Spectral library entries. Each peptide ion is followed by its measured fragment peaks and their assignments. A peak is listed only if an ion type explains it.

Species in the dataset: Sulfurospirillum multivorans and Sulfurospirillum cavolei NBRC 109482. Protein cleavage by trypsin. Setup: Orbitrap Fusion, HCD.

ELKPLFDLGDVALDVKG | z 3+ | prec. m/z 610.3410
m/z = 120.081, int = 636, ann = Imm-F
m/z = 143.118, int = 108, ann = int(LG-CO)
m/z = 157.134, int = 131, ann = int(AL-CO)
m/z = 171.113, int = 153, ann = int(LG)
m/z = 183.149, int = 126, ann = int(PL-CO)
m/z = 185.128, int = 151, ann = int(AL)
m/z = 187.108, int = 294, ann = y_2-NH3+
m/z = 201.123, int = 276, ann = int(DL-CO)
m/z = 204.134, int = 604, ann = y_2+
m/z = 211.144, int = 165, ann = int(PL)
m/z = 215.103, int = 103, ann = int(DV)
m/z = 215.139, int = 288, ann = a_2+
m/z = 225.123, int = 97, ann = b_2-H2O+
m/z = 228.171, int = 173, ann = int(VK)
m/z = 229.118, int = 175, ann = int(DL)
m/z = 235.108, int = 44, ann = int(FD-CO)
m/z = 242.186, int = 47, ann = int(LK)
m/z = 243.134, int = 86, ann = b_2+
m/z = 263.102, int = 264, ann = int(FD)
m/z = 272.124, int = 125, ann = int(GDV)
m/z = 286.140, int = 265, ann = int(DLG)
m/z = 300.155, int = 440, ann = int(ALD)
m/z = 303.203, int = 493, ann = y_3+
m/z = 339.239, int = 50, ann = int(LKP)
m/z = 343.161, int = 133, ann = int(GDVA)
m/z = 353.218, int = 92, ann = b_3-H2O+
m/z = 358.213, int = 68, ann = int(PLF)
m/z = 371.229, int = 215, ann = b_3+
m/z = 376.186, int = 44, ann = int(LFD)
m/z = 385.208, int = 58, ann = int(LGDV)
m/z = 399.224, int = 281, ann = int(DVAL)
m/z = 401.167, int = 106, ann = int(DLGD)
m/z = 418.230, int = 373, ann = y_4+
m/z = 473.240, int = 431, ann = int(PLFD)
m/z = 486.307, int = 51, ann = int(KPLF)
m/z = 531.314, int = 501, ann = y_5+
m/z = 563.356, int = 551, ann = b_5-H2O+
m/z = 581.367, int = 76, ann = b_5+
m/z = 586.325, int = 84, ann = int(PLFDL)
m/z = 602.352, int = 1000, ann = y_6+
m/z = 701.420, int = 334, ann = y_7+
m/z = 710.425, int = 225, ann = b_6-H2O+
m/z = 728.435, int = 74, ann = b_6+
m/z = 816.447, int = 310, ann = y_8+
m/z = 825.451, int = 804, ann = b_7-H2O+
m/z = 843.462, int = 579, ann = b_7+
m/z = 873.469, int = 758, ann = y_9+
m/z = 938.536, int = 80, ann = b_8-H2O+
m/z = 956.546, int = 53, ann = b_8+
m/z = 986.552, int = 86, ann = y_10+
m/z = 1101.580, int = 49, ann = y_11+
m/z = 1110.584, int = 338, ann = b_10-H2O+
m/z = 1128.595, int = 399, ann = b_10+
Probability: 99%

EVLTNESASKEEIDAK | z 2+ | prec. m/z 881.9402
m/z = 129.102, int = 349, ann = y_1-H2O+
m/z = 130.086, int = 134, ann = y_1-NH3+
m/z = 147.113, int = 359, ann = y_1+
m/z = 200.139, int = 85, ann = y_2-H2O+
m/z = 201.123, int = 822, ann = a_2+
m/z = 211.108, int = 176, ann = b_2-H2O+
m/z = 218.150, int = 1000, ann = y_2+
m/z = 229.118, int = 929, ann = b_2+
m/z = 324.191, int = 148, ann = b_3-H2O+
m/z = 329.182, int = 54, ann = int(LTN)
m/z = 333.177, int = 370, ann = y_3+
m/z = 342.202, int = 235, ann = b_3+
m/z = 345.140, int = 96, ann = int(TNE)
m/z = 425.239, int = 159, ann = b_4-H2O+
m/z = 443.250, int = 82, ann = b_4+
m/z = 446.261, int = 168, ann = y_4+
m/z = 458.225, int = 77, ann = int(LTNE)
m/z = 575.304, int = 108, ann = y_5+
m/z = 668.325, int = 74, ann = b_6-H2O+
m/z = 686.335, int = 100, ann = b_6+
m/z = 704.347, int = 127, ann = y_6+
m/z = 711.342, int = 85, ann = y_13++
m/z = 745.371, int = 45, ann = a_7+
m/z = 773.369, int = 49, ann = b_7+
m/z = 832.444, int = 56, ann = y_7+
m/z = 919.474, int = 118, ann = y_8+
m/z = 990.511, int = 98, ann = y_9+
m/z = 1077.543, int = 187, ann = y_10+
m/z = 1206.590, int = 44, ann = y_11+
m/z = 1303.612, int = 42, ann = y_12-NH3+
m/z = 1317.618, int = 44, ann = b_12+
m/z = 1320.626, int = 127, ann = y_12+
m/z = 1421.675, int = 45, ann = y_13+
Probability: 99%

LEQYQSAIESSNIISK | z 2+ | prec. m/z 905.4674
m/z = 101.071, int = 163, ann = Imm-Q
m/z = 129.102, int = 1000, ann = y_1-H2O+
m/z = 130.086, int = 209, ann = y_1-NH3+
m/z = 136.076, int = 861, ann = Imm-Y
m/z = 147.113, int = 488, ann = y_1+
m/z = 215.139, int = 325, ann = a_2+
m/z = 234.145, int = 341, ann = y_2+
m/z = 243.134, int = 359, ann = b_2+
m/z = 254.150, int = 401, ann = int(SAI-H2O)
m/z = 272.161, int = 138, ann = int(SAI)
m/z = 347.229, int = 340, ann = y_3+
m/z = 371.193, int = 669, ann = b_3+
m/z = 420.187, int = 159, ann = int(QYQ)
m/z = 534.255, int = 151, ann = b_4+
m/z = 748.421, int = 297, ann = y_7+
m/z = 775.399, int = 137, ann = y_14-H2O++
m/z = 877.463, int = 564, ann = y_8+
m/z = 990.547, int = 549, ann = y_9+
m/z = 1061.584, int = 455, ann = y_10+
m/z = 1148.616, int = 796, ann = y_11+
m/z = 1259.650, int = 139, ann = y_12-NH3+
m/z = 1276.675, int = 356, ann = y_12+
m/z = 1439.739, int = 236, ann = y_13+
Probability: 99%

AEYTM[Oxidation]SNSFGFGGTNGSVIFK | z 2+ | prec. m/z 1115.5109
m/z = 120.081, int = 145, ann = Imm-F
m/z = 129.102, int = 254, ann = y_1-H2O+
m/z = 130.086, int = 115, ann = y_1-NH3+
m/z = 136.076, int = 348, ann = Imm-Y
m/z = 147.113, int = 291, ann = y_1+
m/z = 173.092, int = 78, ann = a_2+
m/z = 201.087, int = 264, ann = b_2+
m/z = 231.080, int = 78, ann = int(TM[Oxidation]-H2O)
m/z = 235.075, int = 60, ann = int(M[Oxidation]S)
m/z = 249.090, int = 130, ann = int(TM[Oxidation])
m/z = 265.118, int = 128, ann = int(YT)
m/z = 276.170, int = 81, ann = y_2-H2O+
m/z = 294.181, int = 691, ann = y_2+
m/z = 331.107, int = 49, ann = int(M[Oxidation]SN-H2O)
m/z = 349.118, int = 57, ann = int(M[Oxidation]SN)
m/z = 364.150, int = 158, ann = b_3+
m/z = 394.143, int = 57, ann = int(YTM[Oxidation]-H2O)
m/z = 407.265, int = 500, ann = y_3+
m/z = 412.153, int = 51, ann = int(YTM[Oxidation])
m/z = 436.150, int = 47, ann = int(M[Oxidation]SNS)
m/z = 447.186, int = 140, ann = b_4-H2O+
m/z = 465.197, int = 167, ann = b_4+
m/z = 499.186, int = 64, ann = int(YTM[Oxidation]S)
m/z = 506.333, int = 228, ann = y_4+
m/z = 593.366, int = 134, ann = y_5+
m/z = 594.224, int = 147, ann = b_5-H2O+
m/z = 612.233, int = 140, ann = b_5+
m/z = 650.387, int = 308, ann = y_6+
m/z = 681.254, int = 63, ann = b_6-H2O+
m/z = 699.267, int = 90, ann = b_6+
m/z = 764.431, int = 198, ann = y_7+
m/z = 795.298, int = 64, ann = b_7-H2O+
m/z = 865.479, int = 137, ann = y_8+
m/z = 882.331, int = 52, ann = b_8-H2O+
m/z = 900.341, int = 93, ann = b_8+
m/z = 922.499, int = 242, ann = y_9+
m/z = 979.521, int = 906, ann = y_10+
m/z = 1071.483, int = 78, ann = y_20-NH3++
m/z = 1104.430, int = 52, ann = b_10+
m/z = 1126.589, int = 314, ann = y_11+
m/z = 1165.602, int = 54, ann = y_12-H2O+
m/z = 1183.610, int = 1000, ann = y_12+
m/z = 1330.679, int = 418, ann = y_13+
m/z = 1417.711, int = 287, ann = y_14+
m/z = 1531.754, int = 163, ann = y_15+
m/z = 1618.789, int = 263, ann = y_16+
Probability: 99%